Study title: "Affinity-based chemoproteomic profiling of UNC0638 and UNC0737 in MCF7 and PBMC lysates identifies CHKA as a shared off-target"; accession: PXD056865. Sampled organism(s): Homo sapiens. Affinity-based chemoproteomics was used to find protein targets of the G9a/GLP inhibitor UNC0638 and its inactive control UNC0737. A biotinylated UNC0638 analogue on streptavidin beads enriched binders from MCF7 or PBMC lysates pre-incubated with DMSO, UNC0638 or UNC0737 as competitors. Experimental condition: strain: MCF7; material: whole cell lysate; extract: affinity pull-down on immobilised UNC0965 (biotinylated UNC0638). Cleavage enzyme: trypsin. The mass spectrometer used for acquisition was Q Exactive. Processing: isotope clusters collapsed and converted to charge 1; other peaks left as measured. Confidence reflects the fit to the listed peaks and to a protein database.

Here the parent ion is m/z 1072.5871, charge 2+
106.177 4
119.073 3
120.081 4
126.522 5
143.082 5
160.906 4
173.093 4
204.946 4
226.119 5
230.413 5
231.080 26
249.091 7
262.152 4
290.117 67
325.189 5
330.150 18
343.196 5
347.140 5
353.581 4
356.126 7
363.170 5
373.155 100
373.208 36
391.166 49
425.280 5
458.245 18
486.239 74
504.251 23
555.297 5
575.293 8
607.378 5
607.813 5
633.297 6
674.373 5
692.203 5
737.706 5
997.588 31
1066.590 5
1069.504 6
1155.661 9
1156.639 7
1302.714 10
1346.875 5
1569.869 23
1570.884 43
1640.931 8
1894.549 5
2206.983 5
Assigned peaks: 373.208 = y3+ +PEK | 674.373 = y6+ +TSL | 997.588 = y9+ +PLL | 1155.661 = y11+ +GT | 1302.714 = y12+ +F | 1569.869 = y15+ +PGL | 1640.931 = y16+ +A | 143.082 = b1+ +[Carbamyl]-V | 290.117 = b2+ +M[Oxidation] | 391.166 = b3+ +T | 504.251 = b4+ +I | 575.293 = b5+ +A | 226.119 = b2-CH4SO+ | 373.155 = b3-H2O+ | 486.239 = b4-H2O+ | 363.170 = a3+ | 231.080 = internal-M[Oxidation]T-H2O | 249.091 = internal-M[Oxidation]T | 425.280 = internal-TPLL | 120.081 = imm(F)
Interpretation: [Carbamyl]-VM[Oxidation]TIAPGLFGTPLLTSLPEK (prob. 90%)
Modifications: carbamylation on the N-terminus and oxidation on M2 | Elemental formula: C98H162N22O29S | Calculated monoisotopic mass: 2143.1599 Da | Precursor mass error: -0.1 ppm | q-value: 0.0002 | Order not fixed by the main ion series: P6-L8, G10-T11, P12-L14, T15-L17, P18-K20